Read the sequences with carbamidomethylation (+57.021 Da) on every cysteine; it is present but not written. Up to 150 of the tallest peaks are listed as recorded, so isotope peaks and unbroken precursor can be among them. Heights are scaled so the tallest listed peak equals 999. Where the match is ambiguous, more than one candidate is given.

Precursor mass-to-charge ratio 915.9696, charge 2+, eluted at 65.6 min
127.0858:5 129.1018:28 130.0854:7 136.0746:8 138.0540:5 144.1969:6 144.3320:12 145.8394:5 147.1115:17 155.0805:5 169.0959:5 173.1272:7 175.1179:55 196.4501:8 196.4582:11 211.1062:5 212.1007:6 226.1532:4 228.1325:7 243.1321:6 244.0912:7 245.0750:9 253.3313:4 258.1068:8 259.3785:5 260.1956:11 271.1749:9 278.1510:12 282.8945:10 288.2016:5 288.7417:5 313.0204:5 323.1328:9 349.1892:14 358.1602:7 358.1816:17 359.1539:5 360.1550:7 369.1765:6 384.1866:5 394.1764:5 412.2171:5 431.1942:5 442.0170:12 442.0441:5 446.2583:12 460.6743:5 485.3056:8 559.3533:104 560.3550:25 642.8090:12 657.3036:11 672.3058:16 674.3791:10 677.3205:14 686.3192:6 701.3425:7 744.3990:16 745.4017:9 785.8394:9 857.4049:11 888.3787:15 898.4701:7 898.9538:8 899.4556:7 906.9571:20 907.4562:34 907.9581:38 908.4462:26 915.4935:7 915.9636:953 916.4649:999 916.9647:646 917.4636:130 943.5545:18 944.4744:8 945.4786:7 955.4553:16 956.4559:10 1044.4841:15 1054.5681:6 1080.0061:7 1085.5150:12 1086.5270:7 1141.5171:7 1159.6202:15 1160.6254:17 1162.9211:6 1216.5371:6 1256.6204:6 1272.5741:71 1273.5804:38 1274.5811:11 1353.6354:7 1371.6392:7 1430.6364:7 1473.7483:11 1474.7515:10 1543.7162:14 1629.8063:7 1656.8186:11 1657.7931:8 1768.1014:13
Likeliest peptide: GGSRGQESEGLVDASIIR (0.90)
Monoisotopic mass: 1829.9232 Da
Matched intensity: 84%
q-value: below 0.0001
From protein: Major vault protein (MVP, A0A671WGR6)
Position in protein: 5-22
Protein's organism: Sparus aurata
Measured neutral mass: 1829.925 Da
Annotation: [(175.1179, "y1"), (258.1068, "QE internal"), (271.1749, "y2-NH3"), (288.2016, "y2"), (358.1816, "b4"), (559.3533, "y5"), (560.3550, "y5 13C"), (672.3058, "b7"), (674.3791, "y6"), (888.3787, "b9"), (906.9571, "precursor-H2O²⁺"), (907.4562, "precursor-NH3²⁺"), (907.9581, "precursor-NH3²⁺ 13C"), (915.9636, "precursor²⁺"), (916.4649, "precursor²⁺ 13C"), (916.9647, "precursor²⁺ 13C2"), (917.4636, "precursor²⁺ 13C3"), (943.5545, "y9"), (1159.6202, "y11"), (1160.6254, "y11 13C"), (1272.5741, "b13"), (1273.5804, "b13 13C"), (1274.5811, "b13 13C2"), (1430.6364, "b15"), (1473.7483, "y14"), (1474.7515, "y14 13C"), (1543.7162, "b16"), (1656.8186, "b17")]
Apparently also in the isolation window: RQQVETDLDQASLAMK (2+), giving y1 147.1115, y2 278.1510, y3 349.1892, b7 857.4049, b9 1085.5150, b12 1371.6392

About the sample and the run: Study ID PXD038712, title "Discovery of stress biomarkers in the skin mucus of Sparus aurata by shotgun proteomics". Source species: Sparus aurata. Sample details: material: skin mucus; treatment: hypoxia. Proteolysis: trypsin. The mass spectrometer used for acquisition was Q Exactive.